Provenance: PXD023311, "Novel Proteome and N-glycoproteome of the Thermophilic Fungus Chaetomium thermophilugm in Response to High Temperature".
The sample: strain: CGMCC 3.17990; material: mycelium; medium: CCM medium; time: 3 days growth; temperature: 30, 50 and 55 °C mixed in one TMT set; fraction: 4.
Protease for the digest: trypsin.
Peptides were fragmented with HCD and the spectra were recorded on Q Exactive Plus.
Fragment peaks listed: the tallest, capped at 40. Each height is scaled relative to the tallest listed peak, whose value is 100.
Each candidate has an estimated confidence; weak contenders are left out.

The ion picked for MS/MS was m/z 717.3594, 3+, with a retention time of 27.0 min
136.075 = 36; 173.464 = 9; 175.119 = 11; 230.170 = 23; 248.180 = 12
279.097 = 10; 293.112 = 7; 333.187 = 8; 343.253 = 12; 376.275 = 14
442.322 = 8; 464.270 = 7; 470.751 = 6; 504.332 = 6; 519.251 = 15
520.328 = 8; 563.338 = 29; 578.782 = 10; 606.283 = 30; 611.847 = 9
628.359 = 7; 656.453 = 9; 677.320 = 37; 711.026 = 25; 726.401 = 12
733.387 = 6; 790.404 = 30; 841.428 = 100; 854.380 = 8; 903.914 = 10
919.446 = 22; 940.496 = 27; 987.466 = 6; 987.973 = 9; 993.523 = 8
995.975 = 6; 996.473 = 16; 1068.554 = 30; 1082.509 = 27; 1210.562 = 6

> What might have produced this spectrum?
[TMT6plex]-YAVYDVQYELASGEGTR (99%)

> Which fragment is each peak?
175.119 -> y1 | 333.187 -> y3 | 519.251 -> y5 | 606.283 -> y6 | 677.320 -> y7 | 790.404 -> y8 | 919.446 -> y9 | 1082.509 -> y10 | 1210.562 -> y11 | 464.270 -> b2 | 563.338 -> b3 | 726.401 -> b4 | 841.428 -> b5 | 940.496 -> b6 | 1068.554 -> b7 | 279.097 -> internal YD | 293.112 -> internal YE | 136.075 -> Y immonium | 230.170 -> intact tag

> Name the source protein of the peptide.
Cofilin (CTHT_0006070, G0RYB2, Chaetomium thermophilum), residues 76 to 92.

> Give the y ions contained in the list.
y1, y3, y5, y6, y7, y8, y9, y10 and y11.